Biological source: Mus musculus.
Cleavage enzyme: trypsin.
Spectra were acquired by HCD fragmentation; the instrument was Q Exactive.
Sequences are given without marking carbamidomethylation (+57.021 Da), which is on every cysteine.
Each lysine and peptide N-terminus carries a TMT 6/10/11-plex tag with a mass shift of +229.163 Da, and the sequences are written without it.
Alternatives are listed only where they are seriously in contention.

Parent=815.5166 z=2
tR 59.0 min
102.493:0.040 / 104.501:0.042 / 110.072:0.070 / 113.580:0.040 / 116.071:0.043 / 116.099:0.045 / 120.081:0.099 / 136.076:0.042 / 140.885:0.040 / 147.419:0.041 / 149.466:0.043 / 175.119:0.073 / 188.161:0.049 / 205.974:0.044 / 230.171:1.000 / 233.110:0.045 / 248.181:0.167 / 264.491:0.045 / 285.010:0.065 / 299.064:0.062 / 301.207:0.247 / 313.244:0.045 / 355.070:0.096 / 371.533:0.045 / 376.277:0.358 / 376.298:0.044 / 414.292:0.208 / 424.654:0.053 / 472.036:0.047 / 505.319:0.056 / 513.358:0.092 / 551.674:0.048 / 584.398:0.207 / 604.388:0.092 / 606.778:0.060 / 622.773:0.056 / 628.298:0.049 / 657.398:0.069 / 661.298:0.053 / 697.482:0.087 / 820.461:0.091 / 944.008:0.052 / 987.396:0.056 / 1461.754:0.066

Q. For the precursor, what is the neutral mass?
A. Subtract 1.00728 from the m/z and multiply the result by 2: 1629.019 Da.

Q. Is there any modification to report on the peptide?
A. Modifications to report: none.

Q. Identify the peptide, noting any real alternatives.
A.
- ALVALLSEVEK (confidence 0.99)

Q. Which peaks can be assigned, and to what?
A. {"intact tag": 230.171, "b1": 301.207, "y1": 376.277, "b2": 414.292, "y2": 505.319, "b3": 513.358, "b4": 584.398, "y3": 604.388, "b5": 697.482, "y5": 820.461}

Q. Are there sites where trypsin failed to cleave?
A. No.